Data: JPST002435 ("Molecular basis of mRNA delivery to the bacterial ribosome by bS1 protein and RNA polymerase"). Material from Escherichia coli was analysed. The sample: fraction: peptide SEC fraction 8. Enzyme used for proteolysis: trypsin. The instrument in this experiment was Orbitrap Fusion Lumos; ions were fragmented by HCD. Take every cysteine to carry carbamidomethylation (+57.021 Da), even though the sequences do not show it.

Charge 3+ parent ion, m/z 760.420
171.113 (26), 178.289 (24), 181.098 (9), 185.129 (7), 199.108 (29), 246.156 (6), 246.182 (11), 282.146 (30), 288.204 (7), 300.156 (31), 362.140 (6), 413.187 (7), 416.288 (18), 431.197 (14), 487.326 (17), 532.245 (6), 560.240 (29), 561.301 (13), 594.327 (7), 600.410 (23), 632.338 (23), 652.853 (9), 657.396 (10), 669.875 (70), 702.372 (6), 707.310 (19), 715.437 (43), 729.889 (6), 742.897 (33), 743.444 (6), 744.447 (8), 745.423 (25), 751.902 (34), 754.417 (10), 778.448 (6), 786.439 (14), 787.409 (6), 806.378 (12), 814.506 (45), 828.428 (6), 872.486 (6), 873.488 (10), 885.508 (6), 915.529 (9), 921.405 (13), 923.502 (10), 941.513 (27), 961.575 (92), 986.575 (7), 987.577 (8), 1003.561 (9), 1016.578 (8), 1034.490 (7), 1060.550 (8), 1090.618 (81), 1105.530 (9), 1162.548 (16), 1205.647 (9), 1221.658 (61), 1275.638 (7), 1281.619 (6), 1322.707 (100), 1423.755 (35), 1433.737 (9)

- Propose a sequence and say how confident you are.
  LADWLQTLPPQTGIIAVTDAR
Estimated confidence: very strong, 99%

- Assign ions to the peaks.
  - y2, 246.156
- y3^2+, 181.098
- y5, 561.301
- y6, 632.338
- y7, 745.423
- y9, 915.529
- y10, 1016.578
- y13^2+, 669.875
- b2, 185.129
- b3, 300.156
- b7, 828.428
- b8, 941.513
- b3-H2O, 282.146
- b8-H2O, 923.502
- precursor-H2O^3+, 754.417
- internal-PPQTGI, 594.327

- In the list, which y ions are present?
  y2, y3, y5, y6, y7, y9, y10 and y13.